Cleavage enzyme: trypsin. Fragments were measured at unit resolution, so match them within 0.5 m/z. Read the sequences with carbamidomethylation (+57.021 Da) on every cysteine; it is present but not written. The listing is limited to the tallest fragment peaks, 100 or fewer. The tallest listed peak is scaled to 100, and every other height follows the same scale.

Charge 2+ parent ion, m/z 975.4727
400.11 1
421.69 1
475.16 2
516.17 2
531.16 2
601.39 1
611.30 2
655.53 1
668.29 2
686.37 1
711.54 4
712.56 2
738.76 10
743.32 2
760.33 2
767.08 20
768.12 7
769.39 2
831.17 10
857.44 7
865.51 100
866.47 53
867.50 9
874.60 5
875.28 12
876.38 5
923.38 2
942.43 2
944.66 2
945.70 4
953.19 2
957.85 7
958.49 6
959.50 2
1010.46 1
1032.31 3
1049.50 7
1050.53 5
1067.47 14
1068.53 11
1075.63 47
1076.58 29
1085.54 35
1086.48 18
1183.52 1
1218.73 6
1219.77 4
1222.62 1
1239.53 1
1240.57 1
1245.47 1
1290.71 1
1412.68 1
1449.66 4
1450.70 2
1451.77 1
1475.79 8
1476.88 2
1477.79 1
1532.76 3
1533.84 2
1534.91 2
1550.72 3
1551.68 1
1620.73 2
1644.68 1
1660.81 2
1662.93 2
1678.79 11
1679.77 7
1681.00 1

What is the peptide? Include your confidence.
1. DSSQGPCE(me)PLPGPLTQPR [90%]

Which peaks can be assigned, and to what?
711.54 y6, 865.51 y8, 1075.63 y10, 1218.73 y11, 1475.79 y13, 738.76 y13++, 767.08 y14++, 831.17 y15++, 874.60 y16++, 875.28 b8, 1085.54 b10, 1239.53 b12, 1449.66 b14, 1550.72 b15, 1678.79 b16, 857.44 b8-H2O, 1067.47 b10-H2O, 712.56 y6 13C, 866.47 y8 13C, 876.38 b8 13C, 1068.53 b10-H2O 13C, 1076.58 y10 13C, 1086.48 b10 13C, 1219.77 y11 13C, 1240.57 b12 13C, 1450.70 b14 13C, 1476.88 y13 13C, 1551.68 b15 13C, 1679.77 b16 13C

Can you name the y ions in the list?
y6, y8, y10, y11, y13, y14, y15 and y16.